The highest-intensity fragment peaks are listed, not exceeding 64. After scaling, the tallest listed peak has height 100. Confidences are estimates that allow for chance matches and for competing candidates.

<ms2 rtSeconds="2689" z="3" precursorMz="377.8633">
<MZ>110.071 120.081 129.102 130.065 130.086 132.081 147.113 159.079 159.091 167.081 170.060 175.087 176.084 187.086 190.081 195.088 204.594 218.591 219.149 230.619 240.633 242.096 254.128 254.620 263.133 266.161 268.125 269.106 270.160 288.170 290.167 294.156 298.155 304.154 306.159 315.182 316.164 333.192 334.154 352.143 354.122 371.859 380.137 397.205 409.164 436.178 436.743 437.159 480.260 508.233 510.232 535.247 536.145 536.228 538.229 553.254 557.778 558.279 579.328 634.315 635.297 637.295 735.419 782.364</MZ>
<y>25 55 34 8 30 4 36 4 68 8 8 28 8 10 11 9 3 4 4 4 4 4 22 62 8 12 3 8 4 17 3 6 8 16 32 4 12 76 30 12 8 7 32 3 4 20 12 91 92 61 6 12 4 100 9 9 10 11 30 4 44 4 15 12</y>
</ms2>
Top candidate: QMHGVVFWK - near certain, 99%
PTMs: none
Chemical formula: C54H78N14O11S
Calculated mass: 1130.5695 Da
Error: -1.3 ppm
Share of listed intensity explained: 72%
Bond coverage: 6 of 8
Source protein: Sedoheptulokinase (SHPK, Q9UHJ6)
Position in protein: 92-100
Species: Homo sapiens
Observed mass: 1130.568 Da
Peak assignments:
y1	147.113
y2	333.192
y3	480.260
y3 2+	240.633
y4	579.328
y4 2+	290.167
y6	735.419
y7 2+	436.743
b5	553.254
y1-H2O	129.102
y1-NH3	130.086
y2-H2O	315.182
y2-NH3	316.164
b2-H2O	242.096
b3-NH3	380.137
b3-H2O 2+	190.081
b4-H2O	436.178
b4-NH3	437.159
b4-H2O 2+	218.591
b5-H2O	535.247
b5-NH3	536.228
b5-H2O 2+	268.125
b6-H2O	634.315
b6-NH3	635.297
b7-NH3	782.364
precursor-H2O 3+	371.859
internal HG	195.088
internal MH	269.106
internal HGV	294.156
internal FW-CO	306.159
internal FW	334.154
Imm-H	110.071
Imm-F	120.081
Imm-W	159.091

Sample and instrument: Sampled organism(s): Homo sapiens. The experiment used HCD for fragmentation.